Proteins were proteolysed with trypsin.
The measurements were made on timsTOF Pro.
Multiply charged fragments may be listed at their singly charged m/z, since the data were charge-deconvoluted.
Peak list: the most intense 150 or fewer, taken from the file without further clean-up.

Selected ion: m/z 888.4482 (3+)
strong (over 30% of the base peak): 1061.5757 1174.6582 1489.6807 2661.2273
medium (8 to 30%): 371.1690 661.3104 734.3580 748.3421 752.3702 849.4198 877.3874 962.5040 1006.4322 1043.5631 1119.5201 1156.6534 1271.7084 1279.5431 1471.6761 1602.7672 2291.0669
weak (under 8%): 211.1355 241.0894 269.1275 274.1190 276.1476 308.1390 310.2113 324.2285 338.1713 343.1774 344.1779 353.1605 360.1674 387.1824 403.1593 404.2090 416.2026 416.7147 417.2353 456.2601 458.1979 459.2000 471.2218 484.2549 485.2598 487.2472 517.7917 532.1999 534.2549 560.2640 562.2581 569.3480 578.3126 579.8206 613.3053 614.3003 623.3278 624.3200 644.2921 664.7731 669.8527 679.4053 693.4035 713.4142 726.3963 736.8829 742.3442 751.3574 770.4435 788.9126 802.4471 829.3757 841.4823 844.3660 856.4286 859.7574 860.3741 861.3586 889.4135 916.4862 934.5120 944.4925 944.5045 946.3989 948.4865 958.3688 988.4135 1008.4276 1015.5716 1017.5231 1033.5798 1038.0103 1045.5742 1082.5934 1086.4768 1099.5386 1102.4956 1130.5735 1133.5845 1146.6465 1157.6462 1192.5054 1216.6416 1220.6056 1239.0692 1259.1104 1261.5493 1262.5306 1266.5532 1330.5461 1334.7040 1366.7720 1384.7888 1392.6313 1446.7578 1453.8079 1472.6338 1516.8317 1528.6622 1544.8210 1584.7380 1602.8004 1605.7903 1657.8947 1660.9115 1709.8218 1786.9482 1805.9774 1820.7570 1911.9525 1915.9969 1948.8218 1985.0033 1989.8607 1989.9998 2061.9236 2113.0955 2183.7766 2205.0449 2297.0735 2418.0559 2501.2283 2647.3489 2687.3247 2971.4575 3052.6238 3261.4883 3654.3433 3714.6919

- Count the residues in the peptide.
  It contains 22 residues.

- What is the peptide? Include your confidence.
  - EPLHFQPLVLPIC[+57.0215]LEESQEQEK	secure

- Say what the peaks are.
  y3 (404.2090), y5 (661.3104), y6 (748.3421), y7 (877.3874), y8 (1006.4322), y9 (1119.5201), y9²⁺ (560.2640), y10 (1279.5431), y11 (1392.6313), y12 (1489.6807), y13 (1602.7672), y16 (1911.9525), b5 (624.3200), b6 (752.3702), b7 (849.4198), b8 (962.5040), b9 (1061.5757), b10 (1174.6582), b11 (1271.7084), b12 (1384.7888), b13 (1544.8210), b14 (1657.8947), b15 (1786.9482), b16 (1915.9969), b19²⁺ (1130.5735), b21²⁺ (1259.1104), y3-NH3 (387.1824), y5-NH3 (644.2921), y7-NH3 (860.3741), y8-H2O (988.4135), y9-NH3 (1102.4956), y10-H2O (1261.5493), y10-NH3 (1262.5306), y12-H2O (1471.6761), y12-NH3 (1472.6338), y13-H2O (1584.7380), b6-H2O (734.3580), b7-H2O²⁺ (416.2026), b8-H2O (944.5045), b9-H2O (1043.5631), b10-H2O (1156.6534), b12-H2O (1366.7720), b17-H2O (1985.0033), b18-H2O (2113.0955), a8 (934.5120), a9 (1033.5798), a13 (1516.8317), int IC[+57.0215] (274.1190), int PLV (310.2113), int LPI (324.2285), int LPIC[+57.0215] (484.2549), int PLHFQ (623.3278), int PIC[+57.0215]LEE (742.3442)

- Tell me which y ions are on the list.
  y3, y5, y6, y7, y8, y9, y10, y11, y12, y13 and y16.

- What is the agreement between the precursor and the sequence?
  By calculation the m/z is 888.4510, which means an error of -3.2 ppm.

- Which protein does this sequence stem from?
  Y-linked serine-like protease (Prssly, A0A060GQ68), residues 346 to 367.

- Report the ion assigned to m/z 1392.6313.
  The annotation at m/z 1392.6313 is y11, which stands for the last 11 residues (ICLEESQEQEK), charge 1+.